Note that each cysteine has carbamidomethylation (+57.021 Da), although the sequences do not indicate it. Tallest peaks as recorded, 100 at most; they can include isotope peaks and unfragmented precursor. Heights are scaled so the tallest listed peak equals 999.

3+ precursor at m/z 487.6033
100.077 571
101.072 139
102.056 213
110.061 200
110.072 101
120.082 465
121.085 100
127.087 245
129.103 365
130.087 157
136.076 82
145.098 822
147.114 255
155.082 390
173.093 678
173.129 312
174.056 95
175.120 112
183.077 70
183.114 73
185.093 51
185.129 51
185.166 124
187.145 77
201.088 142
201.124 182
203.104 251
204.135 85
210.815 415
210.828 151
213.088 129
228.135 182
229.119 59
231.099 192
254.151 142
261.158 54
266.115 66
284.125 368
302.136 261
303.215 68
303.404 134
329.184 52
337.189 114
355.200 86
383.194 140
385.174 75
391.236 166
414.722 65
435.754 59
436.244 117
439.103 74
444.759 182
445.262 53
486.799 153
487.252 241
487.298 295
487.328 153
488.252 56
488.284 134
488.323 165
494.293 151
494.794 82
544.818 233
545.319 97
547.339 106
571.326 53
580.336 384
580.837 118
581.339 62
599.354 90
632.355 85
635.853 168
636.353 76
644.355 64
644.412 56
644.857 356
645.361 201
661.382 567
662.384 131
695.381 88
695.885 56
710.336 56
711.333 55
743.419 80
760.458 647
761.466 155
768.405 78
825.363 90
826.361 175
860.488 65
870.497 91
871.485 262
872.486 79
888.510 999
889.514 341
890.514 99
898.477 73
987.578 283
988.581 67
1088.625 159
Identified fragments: y1+ = 147.114; y3+ = 391.236; y4+ = 547.339; y5+ = 661.382; y7+ = 888.510; y7++ = 444.759; y8+ = 987.578; y8++ = 494.293; y9+ = 1088.625; y9++ = 544.818; y10++ = 580.336; y11++ = 644.857; y12++ = 695.381; b2+ = 173.093; b3+ = 302.136; y1-H2O+ = 129.103; y1-NH3+ = 130.087; y5-NH3+ = 644.355; y6-NH3+ = 743.419; y7-NH3+ = 871.485; y7-NH3++ = 436.244; y10-H2O++ = 571.326; y11-H2O++ = 635.853; b2-H2O+ = 155.082; b3-H2O+ = 284.125; a2+ = 145.098; int. TV-CO = 173.129; int. EA-H2O = 183.077; int. TV-H2O = 183.114; int. EA = 201.088; int. TV = 201.124; int. TE-CO = 203.104; int. TE-H2O = 213.088; int. VQ = 228.135; int. TE = 231.099; int. TVQ = 329.184; imm. Q = 101.072; imm. E = 102.056; imm. F = 120.082; imm. F M+1 = 121.085; y7++ M+1 = 445.262; y8++ M+1 = 494.794; y9++ M+1 = 545.319; y10++ M+1 = 580.837; y10++ M+2 = 581.339; y11-H2O++ M+1 = 636.353; y11++ M+1 = 645.361; y5+ M+1 = 662.384; y12++ M+1 = 695.885; y7-NH3+ M+1 = 872.486; y7+ M+1 = 889.514; y7+ M+2 = 890.514; y8+ M+1 = 988.581
Ranked matches:
1) ATEATVQVNRPFK (0.99)
Modifications: none | Mass error: +6.7 ppm | Bond coverage: 10 of 12 | Species: Drosophila melanogaster | Peptide ends: one end was not made by the enzyme

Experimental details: Taxonomy: Drosophila melanogaster. Proteins were subjected to digestion with trypsin. How were the ions fragmented? By HCD.